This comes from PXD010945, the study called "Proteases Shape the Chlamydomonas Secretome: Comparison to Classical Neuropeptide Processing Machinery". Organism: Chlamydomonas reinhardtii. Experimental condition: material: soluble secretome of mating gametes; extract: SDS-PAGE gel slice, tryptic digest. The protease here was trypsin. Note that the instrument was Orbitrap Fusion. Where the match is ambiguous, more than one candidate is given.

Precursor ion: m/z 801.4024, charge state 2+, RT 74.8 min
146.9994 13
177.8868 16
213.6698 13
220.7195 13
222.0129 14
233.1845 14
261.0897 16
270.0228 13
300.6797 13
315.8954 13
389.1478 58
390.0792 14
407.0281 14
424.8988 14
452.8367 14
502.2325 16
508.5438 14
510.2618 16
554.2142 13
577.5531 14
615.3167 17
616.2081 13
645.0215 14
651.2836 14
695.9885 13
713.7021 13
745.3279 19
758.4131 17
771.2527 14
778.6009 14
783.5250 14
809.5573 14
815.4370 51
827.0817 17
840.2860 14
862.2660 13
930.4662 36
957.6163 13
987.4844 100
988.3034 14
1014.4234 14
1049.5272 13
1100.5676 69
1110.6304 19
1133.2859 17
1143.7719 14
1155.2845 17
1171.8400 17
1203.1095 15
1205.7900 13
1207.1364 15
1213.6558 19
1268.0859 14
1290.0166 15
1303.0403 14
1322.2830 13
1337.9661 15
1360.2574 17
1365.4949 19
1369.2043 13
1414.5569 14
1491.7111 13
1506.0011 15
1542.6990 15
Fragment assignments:
758.4131 y8
815.4370 y9
930.4662 y10
987.4844 y11
1100.5676 y12
1213.6558 y13
261.0897 b2
389.1478 b3
502.2325 b4
615.3167 b5
Assignment: MEQLLGDGGAGAEVVR
Probability correct: 90%
Alternative assignments: none close
Monoisotopic mass: 1600.7879 Da | Share of listed intensity explained: 34% | Protein match: glycine--tRNA ligase (CHLRE_10g433000v5, A0A2K3D9Z9) | Neutral mass: 1600.790 Da